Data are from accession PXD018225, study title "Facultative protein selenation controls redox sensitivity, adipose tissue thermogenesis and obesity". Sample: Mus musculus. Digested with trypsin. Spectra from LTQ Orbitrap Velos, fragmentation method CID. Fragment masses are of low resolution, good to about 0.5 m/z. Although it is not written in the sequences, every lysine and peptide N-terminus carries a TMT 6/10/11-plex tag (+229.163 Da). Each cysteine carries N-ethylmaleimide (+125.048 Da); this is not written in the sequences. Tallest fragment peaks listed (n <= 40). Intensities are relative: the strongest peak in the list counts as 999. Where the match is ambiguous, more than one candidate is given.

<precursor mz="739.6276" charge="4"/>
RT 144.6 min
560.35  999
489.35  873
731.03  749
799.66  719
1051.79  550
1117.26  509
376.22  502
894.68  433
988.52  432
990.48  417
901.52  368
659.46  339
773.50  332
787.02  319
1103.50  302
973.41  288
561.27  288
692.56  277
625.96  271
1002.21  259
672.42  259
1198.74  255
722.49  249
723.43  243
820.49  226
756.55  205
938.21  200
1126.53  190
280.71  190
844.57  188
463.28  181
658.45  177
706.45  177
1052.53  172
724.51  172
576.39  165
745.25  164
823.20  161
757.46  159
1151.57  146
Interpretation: QWQPDIEWAEQFSGAVMYPSK 0.90
Error: +4.5 ppm; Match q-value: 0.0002; Neutral mass: 2954.481 Da; Stretches of unproven order: Q1-Q3, P4-E7, W8-A9, G14-A15
Fragment matches: 376.22 -> y1 | 463.28 -> y2 | 560.35 -> y3 | 280.71 -> y3++ | 658.45 -> y10++ | 722.49 -> y11++ | 787.02 -> y12++ | 672.42 -> b3 | 1126.53 -> b7 | 692.56 -> b9++ | 894.68 -> b12++ | 938.21 -> b13++ | 1002.21 -> b15++ | 1051.79 -> b16++ | 1117.26 -> b17++ | 1198.74 -> b18++ | 706.45 -> y4-NH3 | 1151.57 -> y9-NH3 | 561.27 -> y3 13C